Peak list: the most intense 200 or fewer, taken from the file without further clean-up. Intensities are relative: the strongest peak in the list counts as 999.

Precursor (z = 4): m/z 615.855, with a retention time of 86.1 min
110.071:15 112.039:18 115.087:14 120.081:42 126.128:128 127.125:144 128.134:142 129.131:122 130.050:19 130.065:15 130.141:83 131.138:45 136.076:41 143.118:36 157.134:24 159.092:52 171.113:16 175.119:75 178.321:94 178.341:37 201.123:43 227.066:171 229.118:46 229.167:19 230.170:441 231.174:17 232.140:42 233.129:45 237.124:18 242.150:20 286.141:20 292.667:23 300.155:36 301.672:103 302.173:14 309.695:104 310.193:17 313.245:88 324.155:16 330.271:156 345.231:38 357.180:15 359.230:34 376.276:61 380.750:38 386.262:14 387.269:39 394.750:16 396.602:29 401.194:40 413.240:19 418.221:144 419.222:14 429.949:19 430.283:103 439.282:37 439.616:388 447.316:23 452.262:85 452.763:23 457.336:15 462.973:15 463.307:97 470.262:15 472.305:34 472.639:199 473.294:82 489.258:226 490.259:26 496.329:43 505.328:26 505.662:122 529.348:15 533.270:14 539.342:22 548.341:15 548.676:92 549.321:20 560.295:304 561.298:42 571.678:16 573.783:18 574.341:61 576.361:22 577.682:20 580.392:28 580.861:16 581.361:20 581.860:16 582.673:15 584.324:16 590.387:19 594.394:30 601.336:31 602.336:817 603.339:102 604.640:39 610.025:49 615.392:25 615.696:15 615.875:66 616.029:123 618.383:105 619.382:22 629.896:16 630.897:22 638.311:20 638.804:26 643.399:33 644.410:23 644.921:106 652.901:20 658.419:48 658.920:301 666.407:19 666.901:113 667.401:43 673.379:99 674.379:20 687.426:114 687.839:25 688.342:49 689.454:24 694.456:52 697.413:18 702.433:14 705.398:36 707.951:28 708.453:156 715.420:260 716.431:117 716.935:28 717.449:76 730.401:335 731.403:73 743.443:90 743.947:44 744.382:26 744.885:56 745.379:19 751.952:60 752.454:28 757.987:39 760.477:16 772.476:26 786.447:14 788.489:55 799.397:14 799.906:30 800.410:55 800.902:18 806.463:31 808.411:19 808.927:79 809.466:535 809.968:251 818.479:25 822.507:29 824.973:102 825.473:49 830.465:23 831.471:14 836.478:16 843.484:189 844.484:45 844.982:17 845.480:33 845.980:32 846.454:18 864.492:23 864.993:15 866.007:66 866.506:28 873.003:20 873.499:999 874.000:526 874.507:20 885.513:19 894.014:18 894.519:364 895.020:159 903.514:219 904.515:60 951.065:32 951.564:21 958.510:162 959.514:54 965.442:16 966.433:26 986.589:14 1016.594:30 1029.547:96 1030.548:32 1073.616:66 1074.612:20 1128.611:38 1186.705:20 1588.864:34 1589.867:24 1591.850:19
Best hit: [+42.0106]-SDK[+229.1629]LPYK[+229.1629]VADIGLAAWGR (0.99)
Explained intensity: 65%; Cleavages seen: 15 of 17; Protein match: Adenosylhomocysteinase (AHCY, P23526); Organism: Homo sapiens; Observed mass: 2459.391 Da
Ions assigned:
reporter 126.13
reporter 127.13
reporter 128.13
reporter 129.13
reporter 130.14
reporter 131.14
Imm-Y 136.08
internal VA-CO 143.12
Imm-W 159.09
internal VA 171.11
y1 175.12
internal DI-CO 201.12
b2-H2O 227.07
internal DI 229.12
tag ion 230.17
tag ion 13C 231.17
y2 232.14
internal GLA 242.15
internal VAD 286.14
b3-H2O²⁺ 292.67
internal ADI 300.16
b3²⁺ 301.67
b3²⁺ 13C 302.17
internal ADIG 357.18
y3-NH3 401.19
y3 418.22
y3 13C 419.22
internal K[+229.1629]V 457.34
internal DK[+229.1629] 473.29
y4 489.26
y4 13C 490.26
y5 560.30
y5 13C 561.30
a3 574.34
y14³⁺ 582.67
b3-H2O 584.32
b3 602.34
b3 13C 603.34
internal PYK[+229.1629] 618.38
internal PYK[+229.1629] 13C 619.38
internal K[+229.1629]VAD 643.40
b7²⁺ 666.90
b7²⁺ 13C 667.40
y6 673.38
y6 13C 674.38
a4 687.43
b4-H2O 697.41
b4 715.42
internal PYK[+229.1629]V 717.45
y7 730.40
y7 13C 731.40
y12²⁺ 743.44
y12²⁺ 13C 743.95
b9²⁺ 751.95
b9²⁺ 13C 752.45
internal PYK[+229.1629]VA 788.49
b10²⁺ 809.47
b10²⁺ 13C 809.97
y13²⁺ 824.97
y13²⁺ 13C 825.47
y8 843.48
y8 13C 844.48
y14-H2O²⁺ 864.49
y14-H2O²⁺ 13C 864.99
b11²⁺ 866.01
b11²⁺ 13C 866.51
y14²⁺ 873.50
y14²⁺ 13C 874.00
y14²⁺ 13C2 874.51
b12-H2O²⁺ 885.51
b12²⁺ 894.52
b12²⁺ 13C 895.02
internal PYK[+229.1629]VAD 903.51
internal PYK[+229.1629]VAD 13C 904.52
b13²⁺ 951.07
b13²⁺ 13C 951.56
y9 958.51
y9 13C 959.51
b14²⁺ 986.59
y10 1029.55
y10 13C 1030.55
y11 1128.61

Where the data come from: organism=Homo sapiens. Recorded for this sample: material: cultured cells. Proteolysis was carried out with trypsin. Instrument used: Orbitrap Fusion Lumos. Fragmentation used: HCD.